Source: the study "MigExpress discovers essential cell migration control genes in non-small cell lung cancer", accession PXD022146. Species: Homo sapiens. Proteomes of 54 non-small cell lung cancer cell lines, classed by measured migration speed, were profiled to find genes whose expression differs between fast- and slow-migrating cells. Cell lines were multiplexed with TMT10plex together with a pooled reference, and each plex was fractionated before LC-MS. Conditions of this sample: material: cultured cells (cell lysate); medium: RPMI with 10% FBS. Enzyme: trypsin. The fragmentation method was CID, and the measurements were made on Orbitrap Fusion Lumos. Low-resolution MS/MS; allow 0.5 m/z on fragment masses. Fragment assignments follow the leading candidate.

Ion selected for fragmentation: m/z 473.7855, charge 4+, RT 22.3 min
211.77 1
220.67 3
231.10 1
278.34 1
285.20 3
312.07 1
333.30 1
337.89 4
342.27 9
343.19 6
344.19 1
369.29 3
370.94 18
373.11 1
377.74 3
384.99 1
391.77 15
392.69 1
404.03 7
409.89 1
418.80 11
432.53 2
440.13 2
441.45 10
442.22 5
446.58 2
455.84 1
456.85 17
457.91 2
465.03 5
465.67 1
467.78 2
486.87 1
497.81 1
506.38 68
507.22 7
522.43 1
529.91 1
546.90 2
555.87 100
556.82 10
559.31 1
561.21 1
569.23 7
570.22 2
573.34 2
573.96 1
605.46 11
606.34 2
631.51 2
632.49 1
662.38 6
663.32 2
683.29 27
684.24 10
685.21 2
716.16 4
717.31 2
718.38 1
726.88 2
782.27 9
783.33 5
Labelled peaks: {"391.77": "y7^2", "441.45": "y8^2", "506.38": "b7^2", "555.87": "b8^2", "569.23": "b3-NH3", "570.22": "b3-NH3 13C", "782.27": "y7", "783.33": "y7 13C"}
Sequence: [TMT6plex]-DIQVIVNVPPTIQAR
Confidence: high, 90%
Alternative assignments: n/a
Molecular formula: C82[13C]4H147N22[15N]O24 | Theoretical neutral mass: 1891.1094 Da | Bonds covered: 2 of 14 | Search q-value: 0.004 | From protein: Neural cell adhesion molecule 1 (NCAM1, P13591) | Protein's organism: Homo sapiens | Neutral mass: 1891.113 Da | Residues whose order the peaks leave open: D1-N7, P9-R15